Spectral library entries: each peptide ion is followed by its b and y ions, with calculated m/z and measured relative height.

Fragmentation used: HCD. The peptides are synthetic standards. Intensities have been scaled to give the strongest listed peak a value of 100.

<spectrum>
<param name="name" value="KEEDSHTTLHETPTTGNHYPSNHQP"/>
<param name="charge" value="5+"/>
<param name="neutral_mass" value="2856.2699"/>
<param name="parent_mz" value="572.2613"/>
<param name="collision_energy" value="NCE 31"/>
<mass_to_charge>116.071 244.129 258.145 295.127 310.138 340.162 363.656 387.187 393.519 414.180 421.693 436.534 464.704 470.216 483.888 502.214 517.571 521.246 536.250 560.585 582.263 589.246 589.775 606.271 626.279 626.954 654.297 672.640 676.803 677.649 679.316 704.821 711.331 725.329 726.994 753.347 759.345 775.853 788.356 803.871 824.371 826.370 827.353 840.374 842.379 854.395 867.385 882.905 910.399 928.401 939.927 979.438 1008.456 1041.485 1089.988 1138.514 1150.502 1178.539 1178.544 1251.550</mass_to_charge>
<i>75 8 6 1 4 32 13 14 8 9 26 29 11 69 2 40 4 14 22 2 25 6 45 12 3 6 39 13 6 4 100 21 17 31 1 1 3 4 11 3 2 18 4 3 31 5 5 13 1 5 24 2 3 14 11 2 1 1 1 1</i>
<assignment>"y1+" "y2+" "b2+" "b5++" "b8+++" "y6++" "b6++" "b3+" "b10+++" "b7++" "y7++" "b11+++" "b8++" "b12+++" "y13+++" "b4+" "y14+++" "b9++" "b14+++" "y15+++" "y5+" "b5+" "b10++" "y16+++" "y11++" "b17+++" "b11++" "b18+++" "y12++" "y18+++" "y6+" "b12++" "y19+++" "y13++" "b19+++" "b13++" "b20+++" "y14++" "b21+++" "b14++" "y22+++" "b22+++" "b7+" "y15++" "y7+" "b15++" "y23+++" "b16++" "y24+++" "b8+" "b17++" "y8+" "b18++" "b9+" "b19++" "b20++" "y10+" "y21++" "b10+" "y11+"</assignment>
</spectrum>

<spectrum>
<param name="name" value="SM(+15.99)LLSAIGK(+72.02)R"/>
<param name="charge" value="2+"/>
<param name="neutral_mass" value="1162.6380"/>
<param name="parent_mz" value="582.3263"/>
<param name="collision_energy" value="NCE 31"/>
<mass_to_charge>175.119 235.075 348.159 375.235 432.257 461.243 495.270 545.341 548.275 616.378 619.312 703.410 732.396 816.494 929.578 989.534</mass_to_charge>
<i>99 100 36 1 22 15 3 10 2 15 2 84 2 48 47 1</i>
<assignment>"y1+" "b2+" "b3+" "y2+" "y3+" "b4+" "b9++" "y4+" "b5+" "y5+" "b6+" "y6+" "b7+" "y7+" "y8+" "b9+"</assignment>
</spectrum>

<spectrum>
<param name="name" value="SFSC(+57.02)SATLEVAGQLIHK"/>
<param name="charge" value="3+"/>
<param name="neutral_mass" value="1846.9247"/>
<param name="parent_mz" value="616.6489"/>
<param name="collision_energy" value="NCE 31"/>
<mass_to_charge>147.113 199.132 235.108 284.172 322.140 348.214 383.732 397.256 433.266 482.170 510.340 554.330 569.202 640.372 683.888 695.420 741.287 763.903 766.457 807.419 854.371 865.525 983.414 994.568 1107.652 1208.700 1279.737 1366.769</mass_to_charge>
<i>54 1 97 87 16 5 12 21 10 2 24 4 3 1 23 85 5 5 86 18 3 100 2 50 24 36 4 7</i>
<assignment>"y1+" "y3++" "b2+" "y2+" "b3+" "y6++" "y7++" "y3+" "y8++" "b4+" "y4+" "y10++" "b5+" "y12++" "y13++" "y6+" "b7+" "y14++" "y7+" "y15++" "b8+" "y8+" "b9+" "y9+" "y10+" "y11+" "y12+" "y13+"</assignment>
</spectrum>

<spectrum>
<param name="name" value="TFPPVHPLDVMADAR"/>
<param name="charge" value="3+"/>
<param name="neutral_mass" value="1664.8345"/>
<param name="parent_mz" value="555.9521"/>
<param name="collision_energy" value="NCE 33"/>
<mass_to_charge>175.119 181.095 246.156 249.123 346.176 432.220 562.779 563.261 660.840 662.329 709.366 777.356 890.440 987.493 1124.552</mass_to_charge>
<i>67 6 98 17 6 18 17 15 16 19 100 23 9 92 16</i>
<assignment>"y1+" "y3++" "y2+" "b2+" "b3+" "y4+" "y10++" "y5+" "y12++" "y6+" "y13++" "y7+" "y8+" "y9+" "y10+"</assignment>
</spectrum>

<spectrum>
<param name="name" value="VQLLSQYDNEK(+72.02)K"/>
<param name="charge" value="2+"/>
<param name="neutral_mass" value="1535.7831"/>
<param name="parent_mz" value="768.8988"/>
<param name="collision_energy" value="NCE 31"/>
<mass_to_charge>147.113 228.134 341.218 347.229 454.302 476.271 498.735 541.334 542.251 590.314 598.793 655.335 669.393 695.846 705.341 719.365 832.456 868.405 947.483 996.463 1083.495 1196.579 1309.663 1437.722</mass_to_charge>
<i>7 100 49 16 3 5 1 1 1 14 1 1 1 1 11 1 1 17 1 7 38 21 21 1</i>
<assignment>"y1+" "b2+" "b3+" "y2+" "b4+" "y3+" "y7++" "b5+" "y8++" "y4+" "y9++" "y10++" "b6+" "b11++" "y5+" "y11++" "b7+" "y6+" "b8+" "y7+" "y8+" "y9+" "y10+" "y11+"</assignment>
</spectrum>

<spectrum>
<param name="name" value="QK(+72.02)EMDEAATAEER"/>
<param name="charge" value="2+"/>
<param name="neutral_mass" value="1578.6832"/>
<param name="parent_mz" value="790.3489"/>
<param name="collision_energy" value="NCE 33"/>
<mass_to_charge>175.119 304.162 329.182 374.185 433.204 458.225 504.241 589.265 605.289 676.326 876.406 991.433 1122.473 1251.516</mass_to_charge>
<i>100 38 33 17 12 14 15 6 25 45 54 62 50 87</i>
<assignment>"y1+" "y2+" "b2+" "y7++" "y3+" "b3+" "y4+" "b4+" "y5+" "y6+" "y8+" "y9+" "y10+" "y11+"</assignment>
</spectrum>

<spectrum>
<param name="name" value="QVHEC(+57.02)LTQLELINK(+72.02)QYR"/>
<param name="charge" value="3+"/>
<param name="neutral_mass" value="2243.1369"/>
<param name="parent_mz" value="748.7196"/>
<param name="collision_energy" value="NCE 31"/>
<mass_to_charge>175.119 228.134 338.182 365.193 466.241 494.236 498.732 666.357 739.404 780.400 789.901 875.961 889.959 893.484 953.988 1006.568 1135.611 1248.695 1464.752</mass_to_charge>
<i>100 45 60 19 18 7 6 29 12 82 5 12 26 74 8 38 23 2 2</i>
<assignment>"y1+" "b2+" "y2+" "b3+" "y3+" "b4+" "b8++" "y4+" "y11++" "y5+" "b13++" "y13++" "b14++" "y6+" "b15++" "y7+" "y8+" "y9+" "b12+"</assignment>
</spectrum>